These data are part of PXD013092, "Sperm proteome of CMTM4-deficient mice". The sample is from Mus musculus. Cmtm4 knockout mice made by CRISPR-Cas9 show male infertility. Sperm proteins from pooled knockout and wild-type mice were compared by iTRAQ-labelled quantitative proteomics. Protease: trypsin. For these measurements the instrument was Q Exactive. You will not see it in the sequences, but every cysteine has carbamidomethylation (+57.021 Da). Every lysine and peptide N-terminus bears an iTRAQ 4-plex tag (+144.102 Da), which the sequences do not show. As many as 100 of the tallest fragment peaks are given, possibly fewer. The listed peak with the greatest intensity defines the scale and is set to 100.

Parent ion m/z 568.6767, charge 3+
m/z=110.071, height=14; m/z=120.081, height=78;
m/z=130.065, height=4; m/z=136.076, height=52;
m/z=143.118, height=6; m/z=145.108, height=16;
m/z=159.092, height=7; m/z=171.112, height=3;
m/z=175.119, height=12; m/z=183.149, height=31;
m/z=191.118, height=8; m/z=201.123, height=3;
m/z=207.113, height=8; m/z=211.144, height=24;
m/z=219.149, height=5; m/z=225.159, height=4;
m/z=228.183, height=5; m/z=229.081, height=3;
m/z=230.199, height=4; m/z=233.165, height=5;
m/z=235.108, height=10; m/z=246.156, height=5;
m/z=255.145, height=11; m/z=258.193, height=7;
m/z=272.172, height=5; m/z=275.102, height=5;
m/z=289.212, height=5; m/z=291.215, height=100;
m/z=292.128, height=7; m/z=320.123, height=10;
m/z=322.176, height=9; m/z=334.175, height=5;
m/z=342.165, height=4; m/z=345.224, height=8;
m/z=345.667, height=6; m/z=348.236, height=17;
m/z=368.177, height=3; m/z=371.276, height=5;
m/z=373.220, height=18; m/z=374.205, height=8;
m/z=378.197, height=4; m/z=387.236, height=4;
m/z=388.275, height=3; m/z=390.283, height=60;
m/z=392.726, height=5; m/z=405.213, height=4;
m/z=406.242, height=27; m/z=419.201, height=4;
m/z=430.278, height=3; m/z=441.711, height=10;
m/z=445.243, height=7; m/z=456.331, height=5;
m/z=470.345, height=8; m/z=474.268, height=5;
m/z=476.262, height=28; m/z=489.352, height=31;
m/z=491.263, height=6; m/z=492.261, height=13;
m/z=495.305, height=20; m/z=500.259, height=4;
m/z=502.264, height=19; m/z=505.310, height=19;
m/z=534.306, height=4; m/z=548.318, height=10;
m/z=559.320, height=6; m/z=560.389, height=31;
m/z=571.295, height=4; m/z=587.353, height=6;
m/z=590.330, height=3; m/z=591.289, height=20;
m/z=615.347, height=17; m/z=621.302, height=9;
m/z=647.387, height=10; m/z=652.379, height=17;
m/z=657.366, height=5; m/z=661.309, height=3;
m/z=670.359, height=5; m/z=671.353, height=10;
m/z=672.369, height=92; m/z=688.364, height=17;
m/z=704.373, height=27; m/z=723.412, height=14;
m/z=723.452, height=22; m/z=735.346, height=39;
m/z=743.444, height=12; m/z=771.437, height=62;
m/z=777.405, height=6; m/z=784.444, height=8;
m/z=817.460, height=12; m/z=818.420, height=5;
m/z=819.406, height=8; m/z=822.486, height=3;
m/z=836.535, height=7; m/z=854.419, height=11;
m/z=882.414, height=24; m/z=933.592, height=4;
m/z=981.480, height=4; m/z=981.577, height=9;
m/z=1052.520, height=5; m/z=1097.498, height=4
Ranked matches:
- LDELGVPLYAVVK, probability 0.99
Modifications: only the fixed ones; Calculated mass: 1703.0113 Da; Mass error: -1.8 ppm; Matched intensity: 43%; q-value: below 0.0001; Source protein: Peroxiredoxin-like 2A (Prxl2a, Q9CYH2); Taxon: Mus musculus; Residues the ladder does not order: none
Matched peaks: immonium Y (136.08), tag ion (145.11), a1 (230.20), b1 (258.19), y1 (291.22), int(YAV) (334.18), a2 (345.22), b2 (373.22), int(PLY) (374.21), y2 (390.28), int(PLYA) (445.24), a3 (474.27), y3 (489.35), b3 (502.26), y4 (560.39), a4 (587.35), b4 (615.35), b5 (672.37), y5 (723.45), a6 (743.44), b6 (771.44), y6 (836.54), y7 (933.59), b8 (981.58)